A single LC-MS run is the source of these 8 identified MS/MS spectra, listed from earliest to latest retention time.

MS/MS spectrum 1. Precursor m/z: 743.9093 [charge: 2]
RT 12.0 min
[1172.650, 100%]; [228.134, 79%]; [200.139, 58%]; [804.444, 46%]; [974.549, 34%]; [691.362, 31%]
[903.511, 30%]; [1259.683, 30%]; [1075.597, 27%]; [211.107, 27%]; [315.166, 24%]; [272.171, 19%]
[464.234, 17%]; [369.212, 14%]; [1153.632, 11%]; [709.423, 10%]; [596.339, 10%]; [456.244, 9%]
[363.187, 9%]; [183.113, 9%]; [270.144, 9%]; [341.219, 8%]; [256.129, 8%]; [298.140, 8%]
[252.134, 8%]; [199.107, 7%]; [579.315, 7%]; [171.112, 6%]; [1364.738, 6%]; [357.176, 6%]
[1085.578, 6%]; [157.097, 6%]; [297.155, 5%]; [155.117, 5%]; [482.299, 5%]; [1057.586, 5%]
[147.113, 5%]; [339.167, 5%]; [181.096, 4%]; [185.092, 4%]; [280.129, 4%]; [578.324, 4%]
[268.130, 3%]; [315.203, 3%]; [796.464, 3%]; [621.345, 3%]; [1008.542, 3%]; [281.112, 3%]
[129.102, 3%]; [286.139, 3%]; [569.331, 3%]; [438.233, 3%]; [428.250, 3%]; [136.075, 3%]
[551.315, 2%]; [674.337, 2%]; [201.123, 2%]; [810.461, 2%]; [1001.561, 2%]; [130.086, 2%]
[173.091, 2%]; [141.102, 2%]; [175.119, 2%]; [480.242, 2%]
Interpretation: NLSPTAVINITSEK
Confidence: very strong
PTMs: none
Backbone bonds with an ion: 10 of 13
Annotation:
[1172.650, 100%] y11; [228.134, 79%] b2; [200.139, 58%] a2; [804.444, 46%] y7; [974.549, 34%] y9; [691.362, 31%] y6
[903.511, 30%] y8; [1259.683, 30%] y12; [1075.597, 27%] y10; [211.107, 27%] b2-NH3; [315.166, 24%] b3; [272.171, 19%] ?
[464.234, 17%] y4; [369.212, 14%] int. PTAV; [1153.632, 11%] ?; [709.423, 10%] ?; [596.339, 10%] int. PTAVIN; [456.244, 9%] ?
[363.187, 9%] y3; [183.113, 9%] int. LS-H2O; [270.144, 9%] int. PTA; [341.219, 8%] int. INI; [256.129, 8%] ?; [298.140, 8%] b3-NH3
[252.134, 8%] int. PTA-H2O; [199.107, 7%] int. PT; [579.315, 7%] ?; [171.112, 6%] int. AV; [1364.738, 6%] ?; [357.176, 6%] int. SPTA
[1085.578, 6%] ?; [157.097, 6%] int. SP-CO; [297.155, 5%] b3-H2O; [155.117, 5%] ?; [482.299, 5%] int. PTAVI; [1057.586, 5%] y10-H2O
[147.113, 5%] y1; [339.167, 5%] ?; [181.096, 4%] int. PT-H2O; [185.092, 4%] int. SP; [280.129, 4%] ?; [578.324, 4%] ?
[268.130, 3%] int. SPT-H2O; [315.203, 3%] ?; [796.464, 3%] ?; [621.345, 3%] y12-H2O^2+; [1008.542, 3%] ?; [281.112, 3%] ?
[129.102, 3%] y1-H2O; [286.139, 3%] int. SPT; [569.331, 3%] ?; [438.233, 3%] ?; [428.250, 3%] ?; [136.075, 3%] ?
[551.315, 2%] ?; [674.337, 2%] y6-NH3; [201.123, 2%] int. LS; [810.461, 2%] ?; [1001.561, 2%] ?; [130.086, 2%] y1-NH3
[173.091, 2%] int. TA; [141.102, 2%] ?; [175.119, 2%] ?; [480.242, 2%] ?

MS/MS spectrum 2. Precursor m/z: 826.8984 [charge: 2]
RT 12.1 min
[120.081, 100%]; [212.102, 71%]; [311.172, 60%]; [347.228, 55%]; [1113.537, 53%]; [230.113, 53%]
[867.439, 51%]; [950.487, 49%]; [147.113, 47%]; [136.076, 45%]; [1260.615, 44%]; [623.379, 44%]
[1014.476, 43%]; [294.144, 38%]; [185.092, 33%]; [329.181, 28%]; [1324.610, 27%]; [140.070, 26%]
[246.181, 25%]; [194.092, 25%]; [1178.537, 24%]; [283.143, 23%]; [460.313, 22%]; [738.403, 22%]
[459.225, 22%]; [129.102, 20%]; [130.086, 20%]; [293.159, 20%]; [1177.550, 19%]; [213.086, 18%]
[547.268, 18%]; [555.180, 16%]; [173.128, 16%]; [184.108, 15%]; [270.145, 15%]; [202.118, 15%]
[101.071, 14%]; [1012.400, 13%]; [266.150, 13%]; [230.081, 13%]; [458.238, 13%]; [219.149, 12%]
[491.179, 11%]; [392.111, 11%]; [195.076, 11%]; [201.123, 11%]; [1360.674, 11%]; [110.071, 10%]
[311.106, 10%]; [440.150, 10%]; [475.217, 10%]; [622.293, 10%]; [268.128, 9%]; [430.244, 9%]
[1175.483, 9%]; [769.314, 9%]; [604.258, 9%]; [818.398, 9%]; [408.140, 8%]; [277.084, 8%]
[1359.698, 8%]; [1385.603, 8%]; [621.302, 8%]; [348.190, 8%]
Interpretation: QTVFYM[Oxidation]EDYLTVK
Confidence: very strong
PTMs: oxidation on M6
Backbone bonds with an ion: 11 of 12
Annotation:
[120.081, 100%] imm(F); [212.102, 71%] b2-H2O; [311.172, 60%] b3-H2O; [347.228, 55%] y3; [1113.537, 53%] y9-CH4SO; [230.113, 53%] b2
[867.439, 51%] y7; [950.487, 49%] y8-CH4SO; [147.113, 47%] y1; [136.076, 45%] imm(Y); [1260.615, 44%] y10-CH4SO; [623.379, 44%] y5
[1014.476, 43%] y8; [294.144, 38%] ?; [185.092, 33%] ?; [329.181, 28%] b3; [1324.610, 27%] y10; [140.070, 26%] ?
[246.181, 25%] y2; [194.092, 25%] ?; [1178.537, 24%] ?; [283.143, 23%] ?; [460.313, 22%] y4; [738.403, 22%] y6
[459.225, 22%] b4-NH3; [129.102, 20%] y1-H2O; [130.086, 20%] y1-NH3; [293.159, 20%] ?; [1177.550, 19%] y9; [213.086, 18%] b2-NH3
[547.268, 18%] ?; [555.180, 16%] ?; [173.128, 16%] int. TV-CO; [184.108, 15%] ?; [270.145, 15%] ?; [202.118, 15%] a2
[101.071, 14%] a1; [1012.400, 13%] b8-H2O; [266.150, 13%] ?; [230.081, 13%] ?; [458.238, 13%] b4-H2O; [219.149, 12%] ?
[491.179, 11%] ?; [392.111, 11%] int. M[Oxidation]ED; [195.076, 11%] ?; [201.123, 11%] int. TV; [1360.674, 11%] ?; [110.071, 10%] ?
[311.106, 10%] int. YM[Oxidation]; [440.150, 10%] int. YM[Oxidation]E; [475.217, 10%] ?; [622.293, 10%] ?; [268.128, 9%] ?; [430.244, 9%] ?
[1175.483, 9%] ?; [769.314, 9%] b6-NH3; [604.258, 9%] ?; [818.398, 9%] ?; [408.140, 8%] int. EDY; [277.084, 8%] int. M[Oxidation]E
[1359.698, 8%] ?; [1385.603, 8%] ?; [621.302, 8%] b5-H2O; [348.190, 8%] int. TVF

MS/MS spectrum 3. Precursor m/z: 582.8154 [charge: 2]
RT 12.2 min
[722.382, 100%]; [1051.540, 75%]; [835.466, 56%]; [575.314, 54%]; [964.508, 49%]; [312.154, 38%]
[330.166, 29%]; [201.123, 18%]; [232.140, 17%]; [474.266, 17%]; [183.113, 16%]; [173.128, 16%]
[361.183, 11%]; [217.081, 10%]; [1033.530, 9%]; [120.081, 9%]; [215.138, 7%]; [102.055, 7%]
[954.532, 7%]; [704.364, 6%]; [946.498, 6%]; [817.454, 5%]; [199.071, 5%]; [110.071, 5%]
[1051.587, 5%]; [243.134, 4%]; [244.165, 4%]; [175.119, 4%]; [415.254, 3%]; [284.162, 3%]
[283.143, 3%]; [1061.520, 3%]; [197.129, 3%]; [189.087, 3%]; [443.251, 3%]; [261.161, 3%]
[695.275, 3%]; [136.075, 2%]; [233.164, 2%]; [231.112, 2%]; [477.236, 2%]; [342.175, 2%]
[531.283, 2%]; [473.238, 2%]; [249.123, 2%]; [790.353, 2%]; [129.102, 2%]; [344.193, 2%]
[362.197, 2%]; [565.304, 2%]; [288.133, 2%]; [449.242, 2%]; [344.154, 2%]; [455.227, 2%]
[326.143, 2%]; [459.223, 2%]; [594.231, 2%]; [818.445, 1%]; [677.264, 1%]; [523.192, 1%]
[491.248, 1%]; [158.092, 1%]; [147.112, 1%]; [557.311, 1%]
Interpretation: ISELFTLEGR
Confidence: very strong
PTMs: none
Backbone bonds with an ion: 9 of 9
Annotation:
[722.382, 100%] y6; [1051.540, 75%] y9; [835.466, 56%] y7; [575.314, 54%] y5; [964.508, 49%] y8; [312.154, 38%] b3-H2O
[330.166, 29%] b3; [201.123, 18%] b2; [232.140, 17%] y2; [474.266, 17%] y4; [183.113, 16%] b2-H2O; [173.128, 16%] a2
[361.183, 11%] y3; [217.081, 10%] int. SE; [1033.530, 9%] y9-H2O; [120.081, 9%] imm(F); [215.138, 7%] int. TL; [102.055, 7%] imm(E)
[954.532, 7%] ?; [704.364, 6%] y6-H2O; [946.498, 6%] y8-H2O; [817.454, 5%] y7-H2O; [199.071, 5%] int. SE-H2O; [110.071, 5%] ?
[1051.587, 5%] ?; [243.134, 4%] int. EL; [244.165, 4%] ?; [175.119, 4%] y1; [415.254, 3%] a4; [284.162, 3%] ?
[283.143, 3%] ?; [1061.520, 3%] ?; [197.129, 3%] int. TL-H2O; [189.087, 3%] int. SE-CO; [443.251, 3%] b4; [261.161, 3%] int. LF
[695.275, 3%] ?; [136.075, 2%] ?; [233.164, 2%] int. LF-CO; [231.112, 2%] int. FT-H2O; [477.236, 2%] int. SELF; [342.175, 2%] ?
[531.283, 2%] ?; [473.238, 2%] ?; [249.123, 2%] int. FT; [790.353, 2%] ?; [129.102, 2%] ?; [344.193, 2%] ?
[362.197, 2%] ?; [565.304, 2%] ?; [288.133, 2%] ?; [449.242, 2%] ?; [344.154, 2%] y3-NH3; [455.227, 2%] ?
[326.143, 2%] ?; [459.223, 2%] ?; [594.231, 2%] ?; [818.445, 1%] y7-NH3; [677.264, 1%] ?; [523.192, 1%] ?
[491.248, 1%] int. ELFT; [158.092, 1%] y1-NH3; [147.112, 1%] ?; [557.311, 1%] ?

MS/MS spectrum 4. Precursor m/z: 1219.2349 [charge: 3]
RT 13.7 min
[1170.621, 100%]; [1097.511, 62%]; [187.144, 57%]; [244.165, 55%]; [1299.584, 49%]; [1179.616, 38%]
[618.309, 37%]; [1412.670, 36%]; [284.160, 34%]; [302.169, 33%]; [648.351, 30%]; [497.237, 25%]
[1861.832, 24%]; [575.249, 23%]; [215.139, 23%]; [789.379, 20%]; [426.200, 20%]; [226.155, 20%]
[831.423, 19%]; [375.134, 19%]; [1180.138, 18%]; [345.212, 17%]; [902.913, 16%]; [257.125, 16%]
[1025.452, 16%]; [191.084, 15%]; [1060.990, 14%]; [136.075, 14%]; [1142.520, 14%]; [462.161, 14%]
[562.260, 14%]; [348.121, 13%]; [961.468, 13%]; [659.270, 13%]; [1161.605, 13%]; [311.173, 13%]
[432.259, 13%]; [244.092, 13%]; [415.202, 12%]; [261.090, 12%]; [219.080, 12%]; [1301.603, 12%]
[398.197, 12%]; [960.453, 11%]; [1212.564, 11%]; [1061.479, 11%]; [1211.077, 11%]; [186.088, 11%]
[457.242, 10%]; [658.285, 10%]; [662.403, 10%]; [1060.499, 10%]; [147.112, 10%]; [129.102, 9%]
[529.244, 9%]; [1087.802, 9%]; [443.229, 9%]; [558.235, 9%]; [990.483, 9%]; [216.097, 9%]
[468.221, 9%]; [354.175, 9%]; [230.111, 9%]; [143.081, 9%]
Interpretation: TLSMENIQSLNAAYATSGPMYLSDHENVGSETPK
Confidence: strong
PTMs: none
Backbone bonds with an ion: 15 of 33
Annotation:
[1170.621, 100%] ?; [1097.511, 62%] y10; [187.144, 57%] a2; [244.165, 55%] y2; [1299.584, 49%] y12; [1179.616, 38%] ?
[618.309, 37%] y6; [1412.670, 36%] y13; [284.160, 34%] b3-H2O; [302.169, 33%] b3; [648.351, 30%] ?; [497.237, 25%] ?
[1861.832, 24%] ?; [575.249, 23%] ?; [215.139, 23%] b2; [789.379, 20%] b7; [426.200, 20%] ?; [226.155, 20%] y2-H2O
[831.423, 19%] y8; [375.134, 19%] int. MEN; [1180.138, 18%] ?; [345.212, 17%] y3; [902.913, 16%] ?; [257.125, 16%] int. NAA
[1025.452, 16%] ?; [191.084, 15%] int. SM-CO; [1060.990, 14%] ?; [136.075, 14%] imm(Y); [1142.520, 14%] ?; [462.161, 14%] ?
[562.260, 14%] b5; [348.121, 13%] int. SME; [961.468, 13%] ?; [659.270, 13%] b6-NH3; [1161.605, 13%] ?; [311.173, 13%] ?
[432.259, 13%] ?; [244.092, 13%] int. EN; [415.202, 12%] b4-H2O; [261.090, 12%] int. ME; [219.080, 12%] int. SM; [1301.603, 12%] ?
[398.197, 12%] ?; [960.453, 11%] y9; [1212.564, 11%] y11; [1061.479, 11%] ?; [1211.077, 11%] ?; [186.088, 11%] int. NA
[457.242, 10%] ?; [658.285, 10%] b6-H2O; [662.403, 10%] ?; [1060.499, 10%] y20^2+; [147.112, 10%] y1; [129.102, 9%] y1-H2O
[529.244, 9%] ?; [1087.802, 9%] ?; [443.229, 9%] ?; [558.235, 9%] ?; [990.483, 9%] ?; [216.097, 9%] int. QS
[468.221, 9%] ?; [354.175, 9%] ?; [230.111, 9%] ?; [143.081, 9%] int. AA

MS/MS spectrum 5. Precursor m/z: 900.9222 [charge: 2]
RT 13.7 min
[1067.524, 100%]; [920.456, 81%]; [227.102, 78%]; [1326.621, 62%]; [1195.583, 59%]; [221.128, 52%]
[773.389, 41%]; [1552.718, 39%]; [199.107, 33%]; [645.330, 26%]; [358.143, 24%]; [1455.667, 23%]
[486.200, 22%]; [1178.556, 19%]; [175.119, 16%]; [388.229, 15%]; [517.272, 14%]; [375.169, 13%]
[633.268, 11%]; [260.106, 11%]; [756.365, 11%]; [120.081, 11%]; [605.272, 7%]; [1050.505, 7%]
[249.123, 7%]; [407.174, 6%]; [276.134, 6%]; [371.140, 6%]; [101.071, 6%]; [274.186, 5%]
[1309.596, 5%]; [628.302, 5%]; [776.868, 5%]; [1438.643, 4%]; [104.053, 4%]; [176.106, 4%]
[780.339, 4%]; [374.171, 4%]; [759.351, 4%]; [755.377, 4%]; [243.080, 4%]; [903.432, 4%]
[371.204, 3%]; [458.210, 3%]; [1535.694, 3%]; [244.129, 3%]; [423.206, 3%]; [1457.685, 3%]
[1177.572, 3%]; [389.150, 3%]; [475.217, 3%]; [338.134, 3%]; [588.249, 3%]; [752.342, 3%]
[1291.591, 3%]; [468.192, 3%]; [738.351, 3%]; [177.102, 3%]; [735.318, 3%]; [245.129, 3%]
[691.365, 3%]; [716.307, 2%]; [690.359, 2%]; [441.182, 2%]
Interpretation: TFPEMQFFQQENVR
Confidence: very strong
PTMs: none
Backbone bonds with an ion: 12 of 13
Annotation:
[1067.524, 100%] y8; [920.456, 81%] y7; [227.102, 78%] int. PE; [1326.621, 62%] y10; [1195.583, 59%] y9; [221.128, 52%] a2
[773.389, 41%] y6; [1552.718, 39%] y12; [199.107, 33%] int. PE-CO; [645.330, 26%] y5; [358.143, 24%] int. PEM; [1455.667, 23%] y11
[486.200, 22%] int. PEMQ; [1178.556, 19%] y9-NH3; [175.119, 16%] y1; [388.229, 15%] y3; [517.272, 14%] y4; [375.169, 13%] ?
[633.268, 11%] int. PEMQF; [260.106, 11%] int. MQ; [756.365, 11%] y6-NH3; [120.081, 11%] imm(F); [605.272, 7%] ?; [1050.505, 7%] y8-NH3
[249.123, 7%] b2; [407.174, 6%] int. MQF; [276.134, 6%] int. QF; [371.140, 6%] int. EMQ-H2O; [101.071, 6%] imm(Q); [274.186, 5%] y2
[1309.596, 5%] y10-NH3; [628.302, 5%] y5-NH3; [776.868, 5%] y12^2+; [1438.643, 4%] y11-NH3; [104.053, 4%] imm(M); [176.106, 4%] ?
[780.339, 4%] int. PEMQFF; [374.171, 4%] int. FPE; [759.351, 4%] ?; [755.377, 4%] y6-H2O; [243.080, 4%] ?; [903.432, 4%] y7-NH3
[371.204, 3%] y3-NH3; [458.210, 3%] ?; [1535.694, 3%] y12-NH3; [244.129, 3%] ?; [423.206, 3%] ?; [1457.685, 3%] ?
[1177.572, 3%] y9-H2O; [389.150, 3%] int. EMQ; [475.217, 3%] b4; [338.134, 3%] ?; [588.249, 3%] b5-H2O; [752.342, 3%] ?
[1291.591, 3%] ?; [468.192, 3%] ?; [738.351, 3%] ?; [177.102, 3%] ?; [735.318, 3%] ?; [245.129, 3%] int. FP
[691.365, 3%] ?; [716.307, 2%] b6-H2O; [690.359, 2%] ?; [441.182, 2%] ?

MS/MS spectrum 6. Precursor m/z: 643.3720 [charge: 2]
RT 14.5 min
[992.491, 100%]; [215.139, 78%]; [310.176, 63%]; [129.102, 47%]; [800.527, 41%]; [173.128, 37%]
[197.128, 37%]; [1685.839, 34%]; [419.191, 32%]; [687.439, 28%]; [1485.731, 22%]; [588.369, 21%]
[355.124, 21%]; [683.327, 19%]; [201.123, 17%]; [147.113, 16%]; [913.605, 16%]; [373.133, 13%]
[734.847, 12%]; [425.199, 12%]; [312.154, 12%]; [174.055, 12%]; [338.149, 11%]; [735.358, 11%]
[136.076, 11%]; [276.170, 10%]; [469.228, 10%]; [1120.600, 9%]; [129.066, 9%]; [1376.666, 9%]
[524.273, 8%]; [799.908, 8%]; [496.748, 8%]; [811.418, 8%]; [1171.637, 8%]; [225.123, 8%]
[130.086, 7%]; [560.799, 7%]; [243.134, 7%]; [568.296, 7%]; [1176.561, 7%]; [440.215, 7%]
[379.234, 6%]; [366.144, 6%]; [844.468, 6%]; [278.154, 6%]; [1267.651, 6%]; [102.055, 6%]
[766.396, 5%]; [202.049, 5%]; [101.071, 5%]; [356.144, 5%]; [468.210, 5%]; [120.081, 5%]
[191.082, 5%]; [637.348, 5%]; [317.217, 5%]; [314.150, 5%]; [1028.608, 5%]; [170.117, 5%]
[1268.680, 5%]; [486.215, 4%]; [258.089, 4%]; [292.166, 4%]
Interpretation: EDQILVSLAGLK
Confidence: very strong
PTMs: none
Backbone bonds with an ion: 6 of 11
Annotation:
[992.491, 100%] ?; [215.139, 78%] ?; [310.176, 63%] ?; [129.102, 47%] y1-H2O; [800.527, 41%] y8; [173.128, 37%] ?
[197.128, 37%] ?; [1685.839, 34%] ?; [419.191, 32%] ?; [687.439, 28%] y7; [1485.731, 22%] ?; [588.369, 21%] y6
[355.124, 21%] b3-H2O; [683.327, 19%] ?; [201.123, 17%] ?; [147.113, 16%] y1; [913.605, 16%] y9; [373.133, 13%] b3
[734.847, 12%] ?; [425.199, 12%] ?; [312.154, 12%] ?; [174.055, 12%] ?; [338.149, 11%] ?; [735.358, 11%] ?
[136.076, 11%] ?; [276.170, 10%] ?; [469.228, 10%] ?; [1120.600, 9%] ?; [129.066, 9%] ?; [1376.666, 9%] ?
[524.273, 8%] ?; [799.908, 8%] ?; [496.748, 8%] ?; [811.418, 8%] ?; [1171.637, 8%] ?; [225.123, 8%] ?
[130.086, 7%] y1-NH3; [560.799, 7%] ?; [243.134, 7%] ?; [568.296, 7%] ?; [1176.561, 7%] ?; [440.215, 7%] ?
[379.234, 6%] ?; [366.144, 6%] ?; [844.468, 6%] ?; [278.154, 6%] ?; [1267.651, 6%] ?; [102.055, 6%] a1
[766.396, 5%] ?; [202.049, 5%] ?; [101.071, 5%] imm(Q); [356.144, 5%] ?; [468.210, 5%] b4-H2O; [120.081, 5%] ?
[191.082, 5%] ?; [637.348, 5%] ?; [317.217, 5%] y3; [314.150, 5%] ?; [1028.608, 5%] ?; [170.117, 5%] ?
[1268.680, 5%] ?; [486.215, 4%] b4; [258.089, 4%] ?; [292.166, 4%] ?

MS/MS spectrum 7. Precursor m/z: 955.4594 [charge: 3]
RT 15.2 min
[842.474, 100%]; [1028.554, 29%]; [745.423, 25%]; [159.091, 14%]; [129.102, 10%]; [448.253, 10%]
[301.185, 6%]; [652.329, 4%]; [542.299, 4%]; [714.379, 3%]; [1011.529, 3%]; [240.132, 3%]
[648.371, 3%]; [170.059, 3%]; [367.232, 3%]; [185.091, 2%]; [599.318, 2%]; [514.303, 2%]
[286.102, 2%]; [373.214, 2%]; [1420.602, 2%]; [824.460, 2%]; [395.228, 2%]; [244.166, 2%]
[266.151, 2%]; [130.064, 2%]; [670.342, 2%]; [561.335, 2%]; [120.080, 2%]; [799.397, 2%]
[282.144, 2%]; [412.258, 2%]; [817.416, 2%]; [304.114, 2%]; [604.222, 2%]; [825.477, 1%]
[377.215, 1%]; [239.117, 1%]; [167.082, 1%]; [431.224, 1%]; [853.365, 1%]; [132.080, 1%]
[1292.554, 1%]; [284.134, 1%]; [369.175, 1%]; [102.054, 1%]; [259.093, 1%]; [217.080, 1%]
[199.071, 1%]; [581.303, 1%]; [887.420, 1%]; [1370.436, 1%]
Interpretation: EEKPSVFSTDGNETDSIWPPSIFGPK
Confidence: strong
PTMs: none
Backbone bonds with an ion: 12 of 25
Annotation:
[842.474, 100%] y8; [1028.554, 29%] y9; [745.423, 25%] y7; [159.091, 14%] imm(W); [129.102, 10%] y1-H2O; [448.253, 10%] y4
[301.185, 6%] y3; [652.329, 4%] b6-H2O; [542.299, 4%] int. PPSIF; [714.379, 3%] ?; [1011.529, 3%] y9-NH3; [240.132, 3%] ?
[648.371, 3%] y6; [170.059, 3%] ?; [367.232, 3%] ?; [185.091, 2%] b3-H2O^2+; [599.318, 2%] int. PPSIFG; [514.303, 2%] ?
[286.102, 2%] int. STD-H2O; [373.214, 2%] y7^2+; [1420.602, 2%] b13; [824.460, 2%] y8-H2O; [395.228, 2%] int. PPSI; [244.166, 2%] y2
[266.151, 2%] ?; [130.064, 2%] ?; [670.342, 2%] b6; [561.335, 2%] y5; [120.080, 2%] imm(F); [799.397, 2%] b7-H2O
[282.144, 2%] int. PPS; [412.258, 2%] int. KPSV; [817.416, 2%] b7; [304.114, 2%] int. STD; [604.222, 2%] ?; [825.477, 1%] ?
[377.215, 1%] ?; [239.117, 1%] ?; [167.082, 1%] ?; [431.224, 1%] y4-NH3; [853.365, 1%] b16-H2O^2+; [132.080, 1%] ?
[1292.554, 1%] ?; [284.134, 1%] ?; [369.175, 1%] b3-H2O; [102.054, 1%] a1; [259.093, 1%] b2; [217.080, 1%] int. TD
[199.071, 1%] int. TD-H2O; [581.303, 1%] ?; [887.420, 1%] b8-NH3; [1370.436, 1%] ?

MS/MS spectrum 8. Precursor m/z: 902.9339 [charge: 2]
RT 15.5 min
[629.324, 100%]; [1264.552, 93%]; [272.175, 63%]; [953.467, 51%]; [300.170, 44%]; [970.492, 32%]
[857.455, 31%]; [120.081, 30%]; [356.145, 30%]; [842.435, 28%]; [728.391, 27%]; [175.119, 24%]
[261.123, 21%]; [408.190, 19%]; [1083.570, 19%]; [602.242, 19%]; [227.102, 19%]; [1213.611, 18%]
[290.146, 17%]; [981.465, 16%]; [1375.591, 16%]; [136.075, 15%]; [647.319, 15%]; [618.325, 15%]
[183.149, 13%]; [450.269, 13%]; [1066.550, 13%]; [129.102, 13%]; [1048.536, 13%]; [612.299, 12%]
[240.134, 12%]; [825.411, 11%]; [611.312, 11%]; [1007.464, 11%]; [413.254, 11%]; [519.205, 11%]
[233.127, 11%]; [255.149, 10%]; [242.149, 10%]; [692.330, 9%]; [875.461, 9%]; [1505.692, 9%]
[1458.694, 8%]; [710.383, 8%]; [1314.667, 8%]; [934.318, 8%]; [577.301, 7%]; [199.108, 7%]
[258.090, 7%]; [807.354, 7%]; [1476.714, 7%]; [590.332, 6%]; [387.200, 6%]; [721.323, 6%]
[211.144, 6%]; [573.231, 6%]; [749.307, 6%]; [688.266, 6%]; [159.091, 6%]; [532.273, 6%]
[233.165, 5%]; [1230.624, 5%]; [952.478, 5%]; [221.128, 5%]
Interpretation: WILQPC[Carbamidomethyl]SLDDMDALK
Confidence: very strong
PTMs: carbamidomethylation on C6
Backbone bonds with an ion: 7 of 14
Annotation:
[629.324, 100%] ?; [1264.552, 93%] y11; [272.175, 63%] a2; [953.467, 51%] ?; [300.170, 44%] b2; [970.492, 32%] ?
[857.455, 31%] ?; [120.081, 30%] ?; [356.145, 30%] ?; [842.435, 28%] ?; [728.391, 27%] ?; [175.119, 24%] ?
[261.123, 21%] ?; [408.190, 19%] ?; [1083.570, 19%] ?; [602.242, 19%] ?; [227.102, 19%] ?; [1213.611, 18%] ?
[290.146, 17%] ?; [981.465, 16%] ?; [1375.591, 16%] y12-NH3; [136.075, 15%] ?; [647.319, 15%] ?; [618.325, 15%] ?
[183.149, 13%] ?; [450.269, 13%] ?; [1066.550, 13%] ?; [129.102, 13%] y1-H2O; [1048.536, 13%] ?; [612.299, 12%] ?
[240.134, 12%] ?; [825.411, 11%] ?; [611.312, 11%] ?; [1007.464, 11%] y9; [413.254, 11%] b3; [519.205, 11%] ?
[233.127, 11%] ?; [255.149, 10%] ?; [242.149, 10%] ?; [692.330, 9%] y6; [875.461, 9%] ?; [1505.692, 9%] y13
[1458.694, 8%] ?; [710.383, 8%] ?; [1314.667, 8%] ?; [934.318, 8%] ?; [577.301, 7%] y5; [199.108, 7%] ?
[258.090, 7%] ?; [807.354, 7%] y7; [1476.714, 7%] ?; [590.332, 6%] ?; [387.200, 6%] ?; [721.323, 6%] ?
[211.144, 6%] ?; [573.231, 6%] int. PC[Carbamidomethyl]SLD; [749.307, 6%] ?; [688.266, 6%] ?; [159.091, 6%] imm(W); [532.273, 6%] ?
[233.165, 5%] ?; [1230.624, 5%] ?; [952.478, 5%] ?; [221.128, 5%] ?

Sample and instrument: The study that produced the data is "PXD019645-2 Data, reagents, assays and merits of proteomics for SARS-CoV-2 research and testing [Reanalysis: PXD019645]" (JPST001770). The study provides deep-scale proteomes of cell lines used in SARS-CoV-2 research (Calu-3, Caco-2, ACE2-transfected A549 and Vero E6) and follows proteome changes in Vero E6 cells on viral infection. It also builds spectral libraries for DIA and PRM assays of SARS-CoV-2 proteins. The digestion used trypsin. The instrument used was Orbitrap Fusion Lumos.